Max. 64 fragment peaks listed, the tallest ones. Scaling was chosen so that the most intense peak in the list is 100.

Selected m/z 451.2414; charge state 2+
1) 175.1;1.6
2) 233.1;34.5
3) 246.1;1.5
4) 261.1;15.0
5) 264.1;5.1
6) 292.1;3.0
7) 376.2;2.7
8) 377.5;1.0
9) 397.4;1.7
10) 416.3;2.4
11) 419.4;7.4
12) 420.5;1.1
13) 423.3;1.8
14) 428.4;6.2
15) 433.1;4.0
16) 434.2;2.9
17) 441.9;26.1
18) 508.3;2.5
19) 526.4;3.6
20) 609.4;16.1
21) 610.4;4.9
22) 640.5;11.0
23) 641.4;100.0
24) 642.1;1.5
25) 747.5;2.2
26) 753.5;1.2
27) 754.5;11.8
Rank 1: FLDELEK(+8)
Chance of being right: 99%
Not ruled out: none
Modifications: a heavy SILAC label on K7 | Calculated mass: 900.4684 Da | Error: -0.2 ppm | Intensity explained: 64% | Bonds covered: 5 of 6 | Species: Staphylococcus aureus | Precursor neutral mass: 900.468 Da | Residues the ladder does not order: L5-E6
Assignments: 397.4 (y3 +LEK(+8)) | 526.4 (y4 +E) | 641.4 (y5 +D) | 754.5 (y6 +L) | 261.1 (b2 +FL) | 376.2 (b3 +D) | 747.5 (b6 +ELE) | 508.3 (y4-H2O) | 233.1 (a2)

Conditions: The material is from Staphylococcus aureus subsp. aureus str. Newman. Cleavage enzyme: trypsin. Fragmentation mode: CID. The fragment scans are low resolution (about ±0.5 m/z).